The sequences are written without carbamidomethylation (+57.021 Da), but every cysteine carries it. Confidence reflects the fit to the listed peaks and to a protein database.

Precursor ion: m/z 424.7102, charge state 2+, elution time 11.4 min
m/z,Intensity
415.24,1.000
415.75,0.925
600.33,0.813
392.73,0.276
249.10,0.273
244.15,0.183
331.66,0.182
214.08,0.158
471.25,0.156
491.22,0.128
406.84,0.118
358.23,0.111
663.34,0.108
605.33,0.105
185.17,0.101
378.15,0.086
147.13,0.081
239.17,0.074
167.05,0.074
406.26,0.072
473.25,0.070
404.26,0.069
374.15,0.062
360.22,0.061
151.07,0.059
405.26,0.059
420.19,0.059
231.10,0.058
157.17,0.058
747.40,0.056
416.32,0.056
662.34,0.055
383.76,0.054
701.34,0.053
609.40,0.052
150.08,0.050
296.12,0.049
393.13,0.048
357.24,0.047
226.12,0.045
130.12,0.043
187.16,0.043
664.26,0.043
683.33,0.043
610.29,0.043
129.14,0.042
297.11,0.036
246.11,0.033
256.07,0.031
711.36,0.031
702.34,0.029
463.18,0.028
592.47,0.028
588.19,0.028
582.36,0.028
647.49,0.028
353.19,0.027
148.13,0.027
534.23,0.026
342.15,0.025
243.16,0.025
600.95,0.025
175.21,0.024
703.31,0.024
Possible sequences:
#1 TM(+15.99)EINPK | 99%
Molecular formula: C35H61N9O13S
Monoisotopic mass: 847.4110 Da
Explained intensity: 48%
Bonds covered: 6 of 6
Neutral mass: 847.406 Da
Order not fixed by the main ion series: none
Peak labels: y1-H2O (129.14), y1-NH3 (130.12), y1 (147.13), b2-H2O (231.10), y2 (244.15), b2 (249.10), y3 (358.23), b3-H2O (360.22), b3 (378.15), parent-H2O 2+ (415.24), y4 (471.25), b4-H2O (473.25), b4 (491.22), y5-H2O (582.36), y5 (600.33), b5 (605.33), b6 (702.34), y6 (747.40)

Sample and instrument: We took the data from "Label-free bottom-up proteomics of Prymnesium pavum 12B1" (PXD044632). The sample was prepared from Prymnesium parvum. Sample conditions: strain: 12B1; material: lyophilized cell pellet; extract: tryptic peptides (urea/SDS lysate). The proteins underwent trypsin digestion. How were the spectra acquired? On Orbitrap Fusion, using CID. Low-resolution MS/MS; allow 0.5 m/z on fragment masses.